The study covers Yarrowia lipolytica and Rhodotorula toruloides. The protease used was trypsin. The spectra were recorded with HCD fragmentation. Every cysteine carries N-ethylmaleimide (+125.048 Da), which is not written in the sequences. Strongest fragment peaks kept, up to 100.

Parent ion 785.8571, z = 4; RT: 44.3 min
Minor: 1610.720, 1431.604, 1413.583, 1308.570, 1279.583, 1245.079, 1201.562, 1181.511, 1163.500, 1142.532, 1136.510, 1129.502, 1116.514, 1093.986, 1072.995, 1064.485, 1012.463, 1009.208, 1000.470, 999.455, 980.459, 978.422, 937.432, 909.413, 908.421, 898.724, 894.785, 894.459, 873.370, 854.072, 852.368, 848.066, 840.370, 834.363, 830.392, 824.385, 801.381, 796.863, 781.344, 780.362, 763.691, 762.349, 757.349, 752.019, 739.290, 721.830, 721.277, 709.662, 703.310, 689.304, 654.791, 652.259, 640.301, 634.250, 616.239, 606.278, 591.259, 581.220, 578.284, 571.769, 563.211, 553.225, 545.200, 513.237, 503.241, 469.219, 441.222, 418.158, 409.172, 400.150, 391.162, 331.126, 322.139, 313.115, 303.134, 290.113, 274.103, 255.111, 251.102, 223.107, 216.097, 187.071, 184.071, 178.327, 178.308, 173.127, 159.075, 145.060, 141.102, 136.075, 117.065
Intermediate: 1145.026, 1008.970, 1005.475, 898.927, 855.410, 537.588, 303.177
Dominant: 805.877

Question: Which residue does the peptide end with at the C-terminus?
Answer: Arginine (R).

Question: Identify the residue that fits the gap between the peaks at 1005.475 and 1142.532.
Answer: A gap of 137.057 fits histidine (H), residue mass 137.059.

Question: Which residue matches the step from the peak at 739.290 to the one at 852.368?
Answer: For a gap of 113.078, the match is leucine or isoleucine (L/I), with residue mass 113.084.

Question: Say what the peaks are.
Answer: 117.065 -> a2, 136.075 -> immonium Y, 145.060 -> b2, 159.075 -> internal AS, 184.071 -> b3-H2O, 187.071 -> internal GE, 216.097 -> internal SQ, 223.107 -> internal SY-CO, 251.102 -> internal SY, 274.103 -> internal SGE, 303.177 -> y2, 313.115 -> b4-H2O, 322.139 -> internal SYA, 331.126 -> b4, 400.150 -> b5-H2O, 409.172 -> internal SYAS, 418.158 -> b5, 469.219 -> internal PAYH, 503.241 -> y8 2+, 537.588 -> y13 3+, 553.225 -> a6, 563.211 -> b6-H2O, 571.769 -> y9 2+, 581.220 -> b6, 606.278 -> internal PAYHH, 634.250 -> b7-H2O, 640.301 -> y10 2+, 652.259 -> b7, 703.310 -> internal PQQAYD, 721.277 -> b8-H2O, 721.830 -> y11 2+, 739.290 -> b8, 757.349 -> y12 2+, 762.349 -> y6-H2O, 763.691 -> y20 3+, 780.362 -> y6, 796.863 -> y13-H2O 2+, 801.381 -> y21 3+, 805.877 -> y13 2+, 834.363 -> b9-H2O, 852.368 -> b9, 854.072 -> y23 3+, 855.410 -> y14 2+, 898.927 -> y15 2+, 908.421 -> y7, 937.432 -> y25 3+, 978.422 -> b11-H2O, 980.459 -> y16 2+, 999.455 -> y27 3+, 1005.475 -> y8, 1008.970 -> y17 2+, 1064.485 -> y18-NH3 2+, 1072.995 -> y18 2+, 1116.514 -> y19 2+, 1136.510 -> y20-NH3 2+, 1142.532 -> y9, 1145.026 -> y20 2+, 1163.500 -> b13-H2O, 1181.511 -> b13, 1201.562 -> y21 2+, 1279.583 -> y10, 1413.583 -> b15-H2O, 1431.604 -> b15

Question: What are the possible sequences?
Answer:
1. GSGESYASLGSQGYSVPAYHHPQQAYDQR, confident, 99%

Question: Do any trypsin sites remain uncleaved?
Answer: None present.